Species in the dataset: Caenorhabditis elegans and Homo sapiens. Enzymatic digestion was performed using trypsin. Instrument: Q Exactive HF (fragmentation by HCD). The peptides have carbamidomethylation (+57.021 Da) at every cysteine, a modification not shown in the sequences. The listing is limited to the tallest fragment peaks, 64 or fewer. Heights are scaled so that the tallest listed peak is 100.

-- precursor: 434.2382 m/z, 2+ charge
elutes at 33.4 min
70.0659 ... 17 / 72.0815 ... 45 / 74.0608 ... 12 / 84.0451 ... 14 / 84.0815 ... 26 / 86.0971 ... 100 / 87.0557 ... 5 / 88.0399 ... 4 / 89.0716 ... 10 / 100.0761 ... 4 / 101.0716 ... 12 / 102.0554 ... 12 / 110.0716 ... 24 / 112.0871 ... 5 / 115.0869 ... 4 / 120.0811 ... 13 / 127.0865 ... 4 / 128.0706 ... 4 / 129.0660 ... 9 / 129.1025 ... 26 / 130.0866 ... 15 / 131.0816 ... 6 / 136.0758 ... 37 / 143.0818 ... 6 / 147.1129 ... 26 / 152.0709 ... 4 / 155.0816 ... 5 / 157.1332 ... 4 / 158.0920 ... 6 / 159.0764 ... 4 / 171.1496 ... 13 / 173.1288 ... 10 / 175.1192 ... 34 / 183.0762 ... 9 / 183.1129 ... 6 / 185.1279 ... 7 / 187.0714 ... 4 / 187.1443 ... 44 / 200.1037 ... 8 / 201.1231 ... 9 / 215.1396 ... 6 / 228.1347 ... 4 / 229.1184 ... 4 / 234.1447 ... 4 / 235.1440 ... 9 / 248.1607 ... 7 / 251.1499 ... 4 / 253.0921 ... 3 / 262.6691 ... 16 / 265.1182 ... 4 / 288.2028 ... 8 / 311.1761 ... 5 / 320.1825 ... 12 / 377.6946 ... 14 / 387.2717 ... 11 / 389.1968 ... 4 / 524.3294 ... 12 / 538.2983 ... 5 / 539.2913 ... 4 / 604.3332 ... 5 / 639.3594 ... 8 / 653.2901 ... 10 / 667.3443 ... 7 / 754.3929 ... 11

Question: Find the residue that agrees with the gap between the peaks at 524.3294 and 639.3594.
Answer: A gap of 115.0300 fits aspartate (D), residue mass 115.0269.

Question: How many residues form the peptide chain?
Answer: The peptide has 7 residues.

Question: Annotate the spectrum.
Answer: 175.12 is y1 +R, 288.20 is y2 +I, 387.27 is y3 +V, 524.33 is y4 +H, 262.67 is y4²⁺, 639.36 is y5 +D, 320.18 is y5²⁺, 377.69 is y6²⁺ +D, 229.12 is b2 +LD, 158.09 is y1-NH3, 311.18 is y5-H2O²⁺, 201.12 is a2, 253.09 is DH internal, 72.08 is imm. V, 86.10 is imm. L/I, 88.04 is imm. D, 110.07 is imm. H, 112.09 is imm. R-NH3

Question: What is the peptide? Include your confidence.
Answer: LDDHVIR, very strong, 99%

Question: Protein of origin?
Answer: RRM domain-containing protein (rbm-34, Q95QL3, Caenorhabditis elegans), residues 225 to 231.

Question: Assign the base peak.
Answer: At m/z 86.0971 the ion is imm. L/I, which denotes the immonium ion of leucine or isoleucine.